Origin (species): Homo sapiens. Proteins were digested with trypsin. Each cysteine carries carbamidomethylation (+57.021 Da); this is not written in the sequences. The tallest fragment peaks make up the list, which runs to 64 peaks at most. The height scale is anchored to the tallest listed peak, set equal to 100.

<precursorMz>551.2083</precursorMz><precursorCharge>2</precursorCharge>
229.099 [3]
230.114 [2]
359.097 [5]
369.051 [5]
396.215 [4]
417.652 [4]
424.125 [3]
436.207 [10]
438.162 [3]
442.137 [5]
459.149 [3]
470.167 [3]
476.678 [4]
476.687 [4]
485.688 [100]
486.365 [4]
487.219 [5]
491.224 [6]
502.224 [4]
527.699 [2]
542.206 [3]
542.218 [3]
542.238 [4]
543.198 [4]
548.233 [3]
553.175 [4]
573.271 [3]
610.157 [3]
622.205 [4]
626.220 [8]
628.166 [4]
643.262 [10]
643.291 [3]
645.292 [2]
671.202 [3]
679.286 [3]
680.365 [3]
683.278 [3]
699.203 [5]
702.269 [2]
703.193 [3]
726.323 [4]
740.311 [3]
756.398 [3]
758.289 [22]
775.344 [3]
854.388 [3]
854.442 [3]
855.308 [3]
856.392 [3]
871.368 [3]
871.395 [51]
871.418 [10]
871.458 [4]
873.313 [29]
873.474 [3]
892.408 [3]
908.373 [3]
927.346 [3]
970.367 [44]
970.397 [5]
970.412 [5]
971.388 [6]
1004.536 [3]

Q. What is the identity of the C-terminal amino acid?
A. R, that is, arginine.

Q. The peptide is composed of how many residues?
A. It contains 9 residues.

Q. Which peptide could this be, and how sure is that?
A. MPDDY(ph)GAPR (99%)

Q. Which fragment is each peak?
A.
b2	229.10
b4	459.15
y8-H2O++	476.68
y8++	485.69
parent-H3PO4++	502.22
parent-H2O++	542.21
int(PDDY(ph)G)	628.17
y5	643.26
int(PDDY(ph)GA)	699.20
y6	758.29
y7-H2O	855.31
y7	873.31
y8	970.37

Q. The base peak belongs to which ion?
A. You are looking at y8++ at m/z 485.688, which corresponds to the last 8 residues (PDDYGAPR), charge 2+.

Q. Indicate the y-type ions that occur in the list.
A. y5, y6, y7 and y8.

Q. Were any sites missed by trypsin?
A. There are none.